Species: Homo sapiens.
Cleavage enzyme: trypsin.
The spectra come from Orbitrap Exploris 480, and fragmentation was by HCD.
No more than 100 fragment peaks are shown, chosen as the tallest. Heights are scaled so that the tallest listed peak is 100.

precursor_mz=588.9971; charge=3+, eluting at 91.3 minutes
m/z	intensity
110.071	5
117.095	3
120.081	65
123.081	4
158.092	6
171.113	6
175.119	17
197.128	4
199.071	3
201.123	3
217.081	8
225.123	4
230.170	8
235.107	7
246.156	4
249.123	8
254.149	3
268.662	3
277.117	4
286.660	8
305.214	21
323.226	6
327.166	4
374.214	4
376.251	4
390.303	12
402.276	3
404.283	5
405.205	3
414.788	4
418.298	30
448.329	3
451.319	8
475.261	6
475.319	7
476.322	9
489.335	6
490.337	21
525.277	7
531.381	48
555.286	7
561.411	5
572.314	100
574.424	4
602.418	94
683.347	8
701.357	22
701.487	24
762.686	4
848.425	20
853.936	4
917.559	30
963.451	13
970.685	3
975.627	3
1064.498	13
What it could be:
1) (+304.21)-ILAVTDFEPTQAR (confidence 0.99)
Chemical formula: C73[13C]7H130N18[15N]2O24
Theoretical neutral mass: 1763.9742 Da
Share of listed intensity explained: 80%
Bonds covered: 12 of 12
Taxon: Homo sapiens
Neutral mass: 1763.969 Da
Assignments: 120.081 is imm F; 158.092 is y1-NH3+; 171.113 is int(AV); 175.119 is y1+; 199.071 is int(TD-H2O); 201.123 is int(VT); 217.081 is int(TD); 246.156 is y2+; 249.123 is int(FE-CO); 277.117 is int(FE); 286.660 is y5++; 305.214 is whole tag; 327.166 is int(PTQ); 374.214 is y3+; 390.303 is a1+; 418.298 is b1+; 475.261 is y4+; 531.381 is b2+; 555.286 is y5-NH3+; 572.314 is y5+; 574.424 is a3+; 602.418 is b3+; 683.347 is y6-H2O+; 701.357 is y6+; 701.487 is b4+; 848.425 is y7+; 917.559 is b6+; 963.451 is y8+; 1064.498 is y9+